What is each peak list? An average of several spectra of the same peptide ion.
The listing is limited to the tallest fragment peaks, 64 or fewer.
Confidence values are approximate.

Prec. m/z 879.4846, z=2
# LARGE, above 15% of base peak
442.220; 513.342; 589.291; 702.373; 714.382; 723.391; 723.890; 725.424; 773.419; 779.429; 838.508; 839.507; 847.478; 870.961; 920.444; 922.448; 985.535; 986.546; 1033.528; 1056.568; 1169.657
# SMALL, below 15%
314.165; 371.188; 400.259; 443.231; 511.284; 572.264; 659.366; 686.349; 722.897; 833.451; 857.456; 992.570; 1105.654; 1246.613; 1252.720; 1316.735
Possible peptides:
  AELQFLAM[+15.9949]LPDIRPK [near certain, 99%]
Modifications: oxidation on M8 | Formula: C80H132N20O22S | Calculated monoisotopic mass: 1756.9546 Da | Intensity explained: 89% | Bond coverage: 10 of 14 | Order taken from the database: A1-E2, P10-D11, R13-K15
Matched peaks: 725.42 is y6; 513.34 is y4; 847.48 is parent-CH4SO^2+; 1056.57 is y9; 779.43 is y13^2+; 589.29 is b5; 920.44 is b8; 702.37 is b6; 1033.53 is b9; 1169.66 is y10; 442.22 is b4; 986.55 is y8 iso1; 870.96 is parent-NH3^2+; 985.54 is y8; 723.89 is y12^2+ iso2; 838.51 is y7; 714.38 is y12-NH3^2+; 723.39 is y12^2+ iso1; 773.42 is b7; 1316.74 is y11; 722.90 is y12^2+; 314.17 is b3; 1252.72 is y11-CH4SO; 400.26 is y3; 371.19 is int. ELQ; 572.26 is b5-NH3; 992.57 is y9-CH4SO; 1105.65 is y10-CH4SO

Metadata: Source species: Zea mays. The method of fragmentation was CID.